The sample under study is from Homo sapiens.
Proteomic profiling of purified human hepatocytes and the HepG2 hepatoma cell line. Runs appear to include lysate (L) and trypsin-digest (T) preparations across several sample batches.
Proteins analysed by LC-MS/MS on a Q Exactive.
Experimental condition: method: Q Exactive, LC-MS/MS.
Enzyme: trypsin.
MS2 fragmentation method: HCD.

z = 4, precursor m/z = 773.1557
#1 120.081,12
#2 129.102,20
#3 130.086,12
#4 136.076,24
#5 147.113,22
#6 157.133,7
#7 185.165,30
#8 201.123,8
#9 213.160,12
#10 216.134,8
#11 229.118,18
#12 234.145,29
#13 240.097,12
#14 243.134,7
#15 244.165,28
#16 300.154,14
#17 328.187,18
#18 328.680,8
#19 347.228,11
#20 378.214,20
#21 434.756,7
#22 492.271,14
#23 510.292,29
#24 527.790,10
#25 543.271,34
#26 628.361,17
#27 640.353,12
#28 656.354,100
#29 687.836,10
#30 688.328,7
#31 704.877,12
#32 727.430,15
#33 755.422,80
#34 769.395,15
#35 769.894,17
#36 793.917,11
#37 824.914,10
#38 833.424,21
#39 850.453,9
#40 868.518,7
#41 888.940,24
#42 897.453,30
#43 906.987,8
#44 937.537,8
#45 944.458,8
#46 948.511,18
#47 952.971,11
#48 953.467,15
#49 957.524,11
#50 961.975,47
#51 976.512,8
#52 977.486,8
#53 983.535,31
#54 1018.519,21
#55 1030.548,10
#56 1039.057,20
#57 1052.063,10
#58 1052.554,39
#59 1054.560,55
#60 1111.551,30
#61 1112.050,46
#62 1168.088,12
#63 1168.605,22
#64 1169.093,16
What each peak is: y1-H2O+ 129.102, y1-NH3+ 130.086, Imm-Y 136.076, y1+ 147.113, IV-CO internal 185.165, IS internal 201.123, IV internal 213.160, y2-H2O+ 216.134, LD internal 229.118, y2+ 234.145, LE internal 243.134, LDA internal 300.154, VLD internal 328.187, b6++ 328.680, y3+ 347.228, b7++ 378.214, b8++ 434.756, b9++ 492.271, y4+ 510.292, b10++ 527.790, b5+ 543.271, a6+ 628.361, y11++ 640.353, b6+ 656.354, y12++ 704.877, a7+ 727.430, b7+ 755.422, y13++ 769.395, y13++ isotope 769.894, y14-NH3++ 824.914, y14++ 833.424, y15-NH3++ 888.940, y15++ 897.453, y16-H2O++ 952.971, y16-NH3++ 953.467, y16++ 961.975, b9+ 983.535, y17++ 1018.519, b10+ 1054.560, y19++ 1111.551, y19++ isotope 1112.050, y20++ 1168.088
Sequences that fit:
1) RTPMGIVLDALEQQEEGINRLTDYISK | 0.99
Mods: none
Theoretical neutral mass: 3088.5863 Da
Explained intensity: 77%
Protein match: PRA1 family protein 3 (ARL6IP5, O75915)
Protein positions: 159-185
Species: Homo sapiens
Order not fixed by the main ion series: R1-G5, G17-D23